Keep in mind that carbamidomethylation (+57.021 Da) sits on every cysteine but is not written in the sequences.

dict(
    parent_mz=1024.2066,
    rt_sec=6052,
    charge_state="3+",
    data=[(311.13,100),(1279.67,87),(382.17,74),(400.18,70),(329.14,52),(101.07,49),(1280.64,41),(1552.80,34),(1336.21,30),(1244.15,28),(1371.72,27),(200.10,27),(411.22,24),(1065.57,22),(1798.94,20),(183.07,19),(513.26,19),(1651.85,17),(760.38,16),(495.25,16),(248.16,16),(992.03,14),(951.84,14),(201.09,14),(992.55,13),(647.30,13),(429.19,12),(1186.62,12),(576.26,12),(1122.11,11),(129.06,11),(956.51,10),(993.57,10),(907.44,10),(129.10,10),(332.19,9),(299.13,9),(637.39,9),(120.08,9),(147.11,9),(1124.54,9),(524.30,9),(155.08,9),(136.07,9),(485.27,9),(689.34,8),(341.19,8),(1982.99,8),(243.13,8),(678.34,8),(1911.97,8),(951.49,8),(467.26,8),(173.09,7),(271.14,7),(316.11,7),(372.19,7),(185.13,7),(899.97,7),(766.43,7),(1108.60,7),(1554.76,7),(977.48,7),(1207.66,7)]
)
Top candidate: EAQAIADELFALFVSEEVDKVELLYTK - 90%
PTMs: none
Molecular formula: C141H220N30O46
Monoisotopic mass: 3069.5798 Da
Error: +5.9 ppm
Bonds covered: 19 of 26
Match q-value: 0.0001
Precursor neutral mass: 3069.598 Da
Fragment matches: 311.13 b3-H2O, 1279.67 y22²⁺, 382.17 b4-H2O, 400.18 b4, 329.14 b3, 101.07 Q immonium, 1552.80 y13, 1336.21 y23²⁺, 1244.15 y21²⁺, 1371.72 y24²⁺, 200.10 int(AQ), 411.22 y3, 1065.57 y18²⁺, 1798.94 y15, 183.07 b2-H2O, 513.26 b5, 1651.85 y14, 495.25 b5-H2O, 248.16 y2, 992.03 y17²⁺, 201.09 b2, 429.19 int(IADE), 1186.62 y20²⁺, 1122.11 y19²⁺, 956.51 y16²⁺, 129.10 y1-H2O, 332.19 int(LFA), 637.39 y5, 120.08 F immonium, 147.11 y1, 524.30 y4, 136.07 Y immonium, 485.27 a5, 243.13 int(EL), 173.09 a2, 271.14 int(AQA), 316.11 int(ADE), 372.19 a4, 185.13 int(AI), 899.97 y15²⁺, 766.43 y6

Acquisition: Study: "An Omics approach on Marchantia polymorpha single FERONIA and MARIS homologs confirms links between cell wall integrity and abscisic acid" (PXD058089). Sample origin: Marchantia polymorpha. Experimental condition: run type: fraction series; material: thallus with rhizoids; pooled conditions: Tak-1, Tak-2, Mpfer-1, Mpmri-1; extract: strong cation exchange fractionation; fraction: SCX fraction 8. Digest: trypsin. Instrument and fragmentation method: Q Exactive Plus, HCD.